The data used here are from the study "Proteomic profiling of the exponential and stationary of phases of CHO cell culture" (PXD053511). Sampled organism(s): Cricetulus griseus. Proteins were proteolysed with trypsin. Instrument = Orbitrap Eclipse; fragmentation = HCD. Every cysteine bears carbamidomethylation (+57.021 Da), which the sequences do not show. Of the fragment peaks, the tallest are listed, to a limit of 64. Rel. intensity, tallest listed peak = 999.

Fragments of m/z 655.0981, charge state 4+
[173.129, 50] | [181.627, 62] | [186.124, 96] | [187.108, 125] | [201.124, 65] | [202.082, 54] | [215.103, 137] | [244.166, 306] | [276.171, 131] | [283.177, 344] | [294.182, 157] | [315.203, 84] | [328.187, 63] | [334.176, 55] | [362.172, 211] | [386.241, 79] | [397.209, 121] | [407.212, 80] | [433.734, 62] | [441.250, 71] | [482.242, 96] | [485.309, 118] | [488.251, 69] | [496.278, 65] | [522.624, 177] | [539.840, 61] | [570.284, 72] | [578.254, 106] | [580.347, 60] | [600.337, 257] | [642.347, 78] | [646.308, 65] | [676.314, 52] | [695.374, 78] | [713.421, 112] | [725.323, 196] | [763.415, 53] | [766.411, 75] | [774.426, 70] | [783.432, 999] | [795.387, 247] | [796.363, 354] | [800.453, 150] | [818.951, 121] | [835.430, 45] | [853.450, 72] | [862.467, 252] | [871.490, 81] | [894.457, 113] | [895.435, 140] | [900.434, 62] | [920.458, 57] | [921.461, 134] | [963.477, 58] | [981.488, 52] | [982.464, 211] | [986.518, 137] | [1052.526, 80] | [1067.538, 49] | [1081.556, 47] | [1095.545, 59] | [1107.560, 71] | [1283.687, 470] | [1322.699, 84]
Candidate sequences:
1. FKMPSFGVSAPGKPTVDASLDVAAPK, 0.99
Mass error: +0.4 ppm | Matched intensity: 63% | Bond coverage: 16 of 25 | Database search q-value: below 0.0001 | Protein: Protein AHNAK2 isoform X2 (Ahnak2, A0A9J7FZR3) | Protein's organism: Cricetulus griseus | Residues whose order the peaks leave open: F1-K2, P4-G7, P11-K13, P14-V16, P25-K26
Peak annotations:
[173.129, 50] internal-TV-CO | [181.627, 62] none | [186.124, 96] internal-GK | [187.108, 125] internal-VS | [201.124, 65] internal-TV | [202.082, 54] none | [215.103, 137] none | [244.166, 306] y2 | [276.171, 131] b2 | [283.177, 344] internal-PGK | [294.182, 157] none | [315.203, 84] y3 | [328.187, 63] none | [334.176, 55] none | [362.172, 211] none | [386.241, 79] y4 | [397.209, 121] none | [407.212, 80] b3 | [433.734, 62] none | [441.250, 71] none | [482.242, 96] b9-H2O^2 | [485.309, 118] y5 | [488.251, 69] internal-PSFGV | [496.278, 65] none | [522.624, 177] y16^3 | [539.840, 61] none | [570.284, 72] none | [578.254, 106] none | [580.347, 60] internal-PGKPTV | [600.337, 257] y6 | [642.347, 78] y13^2 | [646.308, 65] none | [676.314, 52] none | [695.374, 78] none | [713.421, 112] y7 | [725.323, 196] none | [763.415, 53] none | [766.411, 75] none | [774.426, 70] y16-H2O^2 | [783.432, 999] y16^2 | [795.387, 247] b7 | [796.363, 354] none | [800.453, 150] y8 | [818.951, 121] y17^2 | [835.430, 45] none | [853.450, 72] none | [862.467, 252] y18^2 | [871.490, 81] y9 | [894.457, 113] b8 | [895.435, 140] none | [900.434, 62] none | [920.458, 57] none | [921.461, 134] none | [963.477, 58] b9-H2O | [981.488, 52] b9 | [982.464, 211] none | [986.518, 137] y10 | [1052.526, 80] b10 | [1067.538, 49] none | [1081.556, 47] none | [1095.545, 59] none | [1107.560, 71] b22-H2O^2 | [1283.687, 470] y13 | [1322.699, 84] none
Further peaks fit a co-eluting peptide: DVLSVAFSSDNR [z=2] - b2 = 215.103 | b3 = 328.187 | y5 = 578.254 | y6 = 725.323 | y7 = 796.363 | y8 = 895.435 | y9 = 982.464 | y10 = 1095.545